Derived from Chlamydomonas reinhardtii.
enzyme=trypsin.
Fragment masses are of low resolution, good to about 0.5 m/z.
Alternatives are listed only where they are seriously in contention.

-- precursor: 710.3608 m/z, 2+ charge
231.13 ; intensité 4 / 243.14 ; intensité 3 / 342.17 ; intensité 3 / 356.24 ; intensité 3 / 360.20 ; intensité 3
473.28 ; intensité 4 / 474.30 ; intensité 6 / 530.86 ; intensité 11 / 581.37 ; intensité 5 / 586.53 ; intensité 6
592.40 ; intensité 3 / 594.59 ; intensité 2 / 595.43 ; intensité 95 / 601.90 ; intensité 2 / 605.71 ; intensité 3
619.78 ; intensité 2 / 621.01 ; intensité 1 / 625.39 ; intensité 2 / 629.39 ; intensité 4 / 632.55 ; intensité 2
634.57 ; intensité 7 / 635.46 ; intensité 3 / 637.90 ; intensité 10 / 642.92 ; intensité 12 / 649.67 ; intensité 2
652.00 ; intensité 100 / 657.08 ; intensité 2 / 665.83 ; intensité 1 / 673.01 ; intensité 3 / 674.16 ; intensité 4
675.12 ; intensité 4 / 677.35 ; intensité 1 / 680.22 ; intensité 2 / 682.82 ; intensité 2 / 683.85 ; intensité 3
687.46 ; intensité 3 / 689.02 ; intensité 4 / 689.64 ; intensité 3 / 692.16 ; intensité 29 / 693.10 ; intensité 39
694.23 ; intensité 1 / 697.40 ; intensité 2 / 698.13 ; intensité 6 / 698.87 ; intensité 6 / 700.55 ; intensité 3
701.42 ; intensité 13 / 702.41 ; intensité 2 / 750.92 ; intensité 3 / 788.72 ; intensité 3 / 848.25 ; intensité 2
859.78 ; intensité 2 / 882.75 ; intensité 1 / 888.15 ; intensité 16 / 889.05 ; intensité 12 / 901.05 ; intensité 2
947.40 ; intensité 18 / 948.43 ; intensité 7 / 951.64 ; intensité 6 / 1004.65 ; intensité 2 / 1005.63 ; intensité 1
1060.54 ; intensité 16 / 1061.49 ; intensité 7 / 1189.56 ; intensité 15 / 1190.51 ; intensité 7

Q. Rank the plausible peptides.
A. RGDATEM(ox)AVIELV
Probability: 0.99
Not ruled out: none found

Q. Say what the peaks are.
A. 231.13 y2 | 342.17 y3-H2O | 360.20 y3 | 530.86 b10(2+) | 595.43 b11(2+) | 642.92 b12-H2O(2+) | 652.00 b12(2+) | 701.42 prec-H2O(2+) | 947.40 b9 | 948.43 b9 M+1 | 1060.54 b10 | 1061.49 b10 M+1 | 1189.56 b11 | 1190.51 b11 M+1

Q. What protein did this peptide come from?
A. Large ribosomal subunit protein bL17c (CHLRE_02g108850v5, A8I3M4), residues 161 to 173.